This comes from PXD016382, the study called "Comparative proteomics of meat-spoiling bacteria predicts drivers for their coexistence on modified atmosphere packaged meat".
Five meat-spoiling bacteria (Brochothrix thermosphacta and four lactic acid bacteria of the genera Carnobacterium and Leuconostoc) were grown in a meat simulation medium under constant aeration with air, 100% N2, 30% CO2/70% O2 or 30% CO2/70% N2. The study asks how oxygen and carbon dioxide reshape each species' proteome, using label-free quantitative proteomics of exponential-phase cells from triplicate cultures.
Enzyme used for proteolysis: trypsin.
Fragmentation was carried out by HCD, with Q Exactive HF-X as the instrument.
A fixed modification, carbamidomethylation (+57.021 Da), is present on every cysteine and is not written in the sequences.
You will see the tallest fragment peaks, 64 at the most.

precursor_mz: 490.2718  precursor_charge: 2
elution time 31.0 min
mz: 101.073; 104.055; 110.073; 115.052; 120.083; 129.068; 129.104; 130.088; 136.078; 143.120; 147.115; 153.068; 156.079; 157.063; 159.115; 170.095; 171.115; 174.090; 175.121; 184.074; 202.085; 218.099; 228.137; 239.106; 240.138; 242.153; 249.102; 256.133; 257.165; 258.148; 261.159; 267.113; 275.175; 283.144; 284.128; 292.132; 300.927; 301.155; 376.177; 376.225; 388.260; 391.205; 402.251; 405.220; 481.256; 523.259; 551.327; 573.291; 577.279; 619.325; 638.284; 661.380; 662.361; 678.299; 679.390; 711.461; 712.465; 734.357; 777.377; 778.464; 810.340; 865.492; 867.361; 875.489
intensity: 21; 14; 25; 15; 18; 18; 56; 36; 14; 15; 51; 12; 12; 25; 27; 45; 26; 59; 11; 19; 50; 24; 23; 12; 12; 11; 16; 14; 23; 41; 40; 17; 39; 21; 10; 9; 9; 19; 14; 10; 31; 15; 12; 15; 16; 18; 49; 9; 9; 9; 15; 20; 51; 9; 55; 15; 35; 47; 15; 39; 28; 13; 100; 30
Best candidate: NSVQYLQK
Est. probability: 0.99
Alternatives: none
Mods: none | Monoisotopic mass: 978.5134 Da | Error: +15.9 ppm | Share of listed intensity explained: 46% | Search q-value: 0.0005 | Order not fixed by the main ion series: none
Identified fragments: {"a2+": 174.090, "y1-H2O+": 129.104, "y5+": 679.390, "y5-NH3+": 662.361, "y1+": 147.115, "b2+": 202.085, "y4+": 551.327, "y2-NH3+": 258.148, "y6+": 778.464, "y2+": 275.175, "y1-NH3+": 130.088, "y3+": 388.260, "y2-H2O+": 257.165, "imm. Q": 101.073, "b3-H2O+": 283.144, "b3+": 301.155, "b2-H2O+": 184.074, "int. VQY": 391.205, "int. QYL": 405.220, "imm. Y": 136.078, "y7+": 865.492, "b3-NH3+": 284.128}
Apparently also in the isolation window: LGGDDFDNK (2+, m/z 490.73): b2+ 171.115, b3+ 228.137, y2+ 261.159, y4+ 523.259, y5+ 638.284, y7+ 810.340, y8+ 867.361